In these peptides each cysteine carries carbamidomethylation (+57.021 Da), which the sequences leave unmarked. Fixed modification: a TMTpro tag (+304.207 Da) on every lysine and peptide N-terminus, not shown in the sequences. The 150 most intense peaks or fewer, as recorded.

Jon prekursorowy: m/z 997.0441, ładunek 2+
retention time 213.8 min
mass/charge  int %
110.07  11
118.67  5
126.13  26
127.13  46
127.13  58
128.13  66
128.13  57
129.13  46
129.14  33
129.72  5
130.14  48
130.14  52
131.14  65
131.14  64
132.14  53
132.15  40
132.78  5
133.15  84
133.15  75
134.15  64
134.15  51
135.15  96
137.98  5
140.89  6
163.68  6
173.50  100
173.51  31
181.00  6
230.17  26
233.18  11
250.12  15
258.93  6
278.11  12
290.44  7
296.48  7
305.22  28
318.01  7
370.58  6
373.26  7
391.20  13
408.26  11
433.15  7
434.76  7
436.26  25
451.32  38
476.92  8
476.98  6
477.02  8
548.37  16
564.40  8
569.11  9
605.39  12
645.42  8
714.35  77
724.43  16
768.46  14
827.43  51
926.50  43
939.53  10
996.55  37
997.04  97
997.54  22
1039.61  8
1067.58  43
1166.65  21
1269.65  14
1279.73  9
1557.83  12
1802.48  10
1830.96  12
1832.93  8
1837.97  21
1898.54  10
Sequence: MYDLVAGSQCLK 0.99
Precursor mass error: +3.4 ppm
Intensity explained: 76%
Bonds covered: 8 of 11
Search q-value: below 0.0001
Source protein: Glycerol-3-phosphate dehydrogenase, mitochondrial (Gpd2, Q64521)
Position in protein: 179-190
Organism: Mus musculus
Neutral mass: 1992.074 Da
Fragment assignments: reporter ion 126.13, reporter ion 127.13, reporter ion 127.13, reporter ion 128.13, reporter ion 128.13, reporter ion 129.13, reporter ion 129.14, reporter ion 130.14, reporter ion 130.14, reporter ion 131.14, reporter ion 131.14, reporter ion 132.14, reporter ion 132.15, reporter ion 133.15, reporter ion 133.15, reporter ion 134.15, reporter ion 134.15, reporter ion 135.15, cleaved tag 305.22, a(1) 408.26, b(1) 436.26, y(1) 451.32, y(2) 564.40, b(3) 714.35, y(3) 724.43, b(4) 827.43, b(5) 926.50, y(5) 939.53, precursor++ 997.04, precursor++ isotope 997.54, y(7) 1067.58, y(8) 1166.65, b(9) 1269.65, y(9) 1279.73, y(11) 1557.83

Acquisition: Species: Mus musculus. Enzyme used for proteolysis: trypsin. Instrument and fragmentation method: Orbitrap Fusion, HCD.